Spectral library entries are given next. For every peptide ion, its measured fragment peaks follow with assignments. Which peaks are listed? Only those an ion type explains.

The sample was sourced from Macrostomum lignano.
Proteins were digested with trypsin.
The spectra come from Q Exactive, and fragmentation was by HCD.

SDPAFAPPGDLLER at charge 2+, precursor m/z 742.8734
102.055 7 imm E
120.081 21 imm F
141.102 17 int(PA-CO)
169.097 40 int(PA)
175.119 25 y1
219.113 7 int(AF)
284.124 5 int(DPA)
300.119 8 b3
316.165 30 int(PAF)
343.162 6 a4
353.146 5 b4-H2O
367.162 4 int(PPGD)
371.156 13 b4
387.203 17 int(PAFA)
400.219 4 y7++
417.247 9 y3
448.746 19 y8++
500.215 2 b5-H2O
518.226 12 b5
530.330 22 y4
571.252 4 b6-H2O
589.263 14 b6
702.376 4 y6
799.433 12 y7
878.467 5 y8-H2O
896.485 100 y8
967.522 30 y9
1114.591 18 y10
1185.627 5 y11
ID confidence: 99%